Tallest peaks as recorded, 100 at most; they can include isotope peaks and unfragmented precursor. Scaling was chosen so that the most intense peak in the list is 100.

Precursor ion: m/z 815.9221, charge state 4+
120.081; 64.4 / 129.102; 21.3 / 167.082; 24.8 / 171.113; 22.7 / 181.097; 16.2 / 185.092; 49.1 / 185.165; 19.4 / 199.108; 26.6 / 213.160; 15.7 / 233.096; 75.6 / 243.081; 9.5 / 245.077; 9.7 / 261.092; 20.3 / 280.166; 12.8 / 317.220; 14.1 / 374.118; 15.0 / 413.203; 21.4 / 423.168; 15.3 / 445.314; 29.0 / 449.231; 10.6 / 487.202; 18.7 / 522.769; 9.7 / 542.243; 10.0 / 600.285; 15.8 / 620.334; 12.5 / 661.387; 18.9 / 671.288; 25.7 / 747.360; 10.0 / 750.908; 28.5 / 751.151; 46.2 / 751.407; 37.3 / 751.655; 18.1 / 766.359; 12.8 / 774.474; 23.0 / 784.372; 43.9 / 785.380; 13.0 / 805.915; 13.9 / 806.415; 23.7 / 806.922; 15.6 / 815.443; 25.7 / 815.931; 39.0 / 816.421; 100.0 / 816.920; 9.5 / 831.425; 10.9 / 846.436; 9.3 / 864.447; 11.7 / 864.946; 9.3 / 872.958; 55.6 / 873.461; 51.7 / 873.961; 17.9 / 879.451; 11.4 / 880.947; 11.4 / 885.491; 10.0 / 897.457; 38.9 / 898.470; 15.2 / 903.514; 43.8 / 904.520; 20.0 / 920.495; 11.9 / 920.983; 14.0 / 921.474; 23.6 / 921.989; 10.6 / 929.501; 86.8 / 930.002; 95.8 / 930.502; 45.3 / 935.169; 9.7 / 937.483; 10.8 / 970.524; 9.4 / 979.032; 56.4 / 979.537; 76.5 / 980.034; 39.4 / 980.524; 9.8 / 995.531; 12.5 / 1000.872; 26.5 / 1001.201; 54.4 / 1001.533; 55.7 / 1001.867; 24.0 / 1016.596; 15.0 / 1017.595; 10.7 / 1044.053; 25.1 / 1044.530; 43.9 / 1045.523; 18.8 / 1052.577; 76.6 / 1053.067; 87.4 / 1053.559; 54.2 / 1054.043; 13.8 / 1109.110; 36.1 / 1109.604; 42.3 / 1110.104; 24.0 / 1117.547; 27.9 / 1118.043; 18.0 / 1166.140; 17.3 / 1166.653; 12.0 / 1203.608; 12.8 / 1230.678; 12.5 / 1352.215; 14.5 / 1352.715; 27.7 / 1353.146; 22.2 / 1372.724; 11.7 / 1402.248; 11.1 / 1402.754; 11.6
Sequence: EMPTVDEELLFVIDEKNNQIELTDKGIK - secure, 99%
Modifications: none
Molecular formula: C143H234N34O50S
Mass error: +1.8 ppm
Bonds covered: 16 of 27
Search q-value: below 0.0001
Protein match: Protein translocase subunit SecA (secA, F0RFD6)
Residues: 409-436
Precursor neutral mass: 3259.659 Da
Residues whose order the peaks leave open: P3-V5, D6-L9, D14-E15, N17-Q19, T23-D24, G26-K28
What each peak is: 930.002 -> y16^2+ iso1 | 929.501 -> y16^2+ | 1052.577 -> y18^2+ | 979.537 -> y17^2+ iso1 | 233.096 -> a2 | 120.081 -> immonium F | 979.032 -> y17^2+ | 1001.533 -> y26^3+ iso2 | 872.958 -> y15^2+ | 1001.201 -> y26^3+ iso1 | 873.461 -> y15^2+ iso1 | 930.502 -> y16^2+ iso2 | 1044.530 -> y27^3+ | 903.514 -> y8 | 1109.604 -> y19^2+ iso1 | 980.034 -> y17^2+ iso2 | 751.407 -> y13^2+ iso1 | 1109.110 -> y19^2+ | 445.314 -> y4 | 750.908 -> y13^2+ | 1352.715 -> y23^2+ iso1 | 199.108 -> PT internal | 1000.872 -> y26^3+ | 671.288 -> PTVDEE internal | 1044.053 -> y18-NH3^2+ | 1001.867 -> y26^3+ iso3 | 1110.104 -> y19^2+ iso2 | 774.474 -> y7 | 171.113 -> GI internal | 413.203 -> PTVD internal | 129.102 -> y1-H2O | 261.092 -> b2 | 904.520 -> y8 iso1 | 185.165 -> VI-CO internal | 661.387 -> y6 | 487.202 -> DEEL internal | 873.961 -> y15^2+ iso2 | 181.097 -> PT-H2O internal | 213.160 -> VI internal | 374.118 -> DEE internal | 1016.596 -> y9 | 1352.215 -> y23^2+ | 317.220 -> y3 | 920.983 -> y16-NH3^2+ | 920.495 -> y16-H2O^2+ | 1372.724 -> y12 | 864.447 -> y15-NH3^2+ | 1017.595 -> y9 iso1 | 885.491 -> y8-H2O | 542.243 -> PTVDE internal | 245.077 -> DE internal | 243.081 -> b2-H2O | 970.524 -> y17-NH3^2+ | 864.946 -> y15-NH3^2+ iso1

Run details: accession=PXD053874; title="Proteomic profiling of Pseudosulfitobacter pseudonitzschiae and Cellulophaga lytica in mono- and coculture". Organisms in this study: Cellulophaga lytica and Pseudosulfitobacter pseudonitzschiae. Experimental condition: material: cells from agar colonies; medium: RMAR agar (1.2% agar). The digest was prepared with trypsin. Peptides were fragmented with HCD and the spectra were recorded on Orbitrap Exploris 480.